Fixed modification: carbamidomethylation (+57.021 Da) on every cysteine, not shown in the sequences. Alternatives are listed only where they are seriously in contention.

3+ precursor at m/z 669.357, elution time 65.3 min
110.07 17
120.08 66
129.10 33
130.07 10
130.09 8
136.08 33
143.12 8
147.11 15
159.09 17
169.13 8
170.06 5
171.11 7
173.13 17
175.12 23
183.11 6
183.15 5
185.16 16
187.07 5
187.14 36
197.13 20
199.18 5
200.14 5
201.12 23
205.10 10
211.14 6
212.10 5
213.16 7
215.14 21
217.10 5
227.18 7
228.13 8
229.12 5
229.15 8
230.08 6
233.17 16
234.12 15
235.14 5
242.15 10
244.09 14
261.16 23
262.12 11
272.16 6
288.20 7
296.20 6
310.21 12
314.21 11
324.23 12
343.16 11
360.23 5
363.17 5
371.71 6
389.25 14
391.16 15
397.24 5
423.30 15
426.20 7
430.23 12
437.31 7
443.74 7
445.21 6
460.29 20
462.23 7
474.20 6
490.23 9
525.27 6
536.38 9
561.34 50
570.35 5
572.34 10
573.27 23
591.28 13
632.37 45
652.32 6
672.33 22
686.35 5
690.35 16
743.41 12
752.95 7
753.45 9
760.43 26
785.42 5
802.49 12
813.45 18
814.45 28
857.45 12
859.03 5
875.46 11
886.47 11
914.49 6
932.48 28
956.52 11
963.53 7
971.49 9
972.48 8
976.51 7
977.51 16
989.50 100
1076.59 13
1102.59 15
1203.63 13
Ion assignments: 175.12 -> y1+ +R; 288.20 -> y2+ +I; 389.25 -> y3+ +T; 460.29 -> y4+ +A; 561.34 -> y5+ +T; 632.37 -> y6+ +A; 760.43 -> y7+ +Q; 875.46 -> y8+ +D; 932.48 -> y9+ +G; 989.50 -> y10+ +G; 1102.59 -> y11+ +L; 1203.63 -> y12+ +T; 205.10 -> b2+ +FG; 262.12 -> b3+ +G; 391.16 -> b4+ +E; 490.23 -> b5+ +V; 591.28 -> b6+ +T; 690.35 -> b7+ +V; 743.41 -> y7-NH3+; 371.71 -> y7-H2O++; 857.45 -> y8-H2O+; 971.49 -> y10-H2O+; 972.48 -> y10-NH3+; 573.27 -> b6-H2O+; 672.33 -> b7-H2O+; 785.42 -> b8-H2O+; 886.47 -> b9-H2O+; 234.12 -> a3+; 363.17 -> a4+; 462.23 -> a5+; 143.12 -> LG-CO internal; 171.11 -> LG internal; 173.13 -> VT-CO internal; 183.11 -> VT-H2O internal; 185.16 -> VI-CO internal; 187.07 -> GE internal; 187.14 -> IT-CO internal; 197.13 -> IT-H2O internal; 201.12 -> VT internal; 213.16 -> VI internal; 215.14 -> IT internal; 228.13 -> LGG internal; 229.12 -> EV internal; 230.08 -> GGD internal; 244.09 -> DQ internal; 272.16 -> TLG internal; 296.20 -> TVI-H2O internal; 314.21 -> TVI internal; 343.16 -> GGEV internal; 120.08 -> imm. F
Possible sequences:
1) FGGEVTVITLGGDQATATIR (99%)
PTMs: none
Chemical formula: C87H144N24O30
Share of listed intensity explained: 62%
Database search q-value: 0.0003
Measured neutral mass: 2005.049 Da
Residues whose order the peaks leave open: F1-G2

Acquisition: The peptides result from digestion with trypsin. Fragmentation: HCD; instrument: Orbitrap Exploris 480.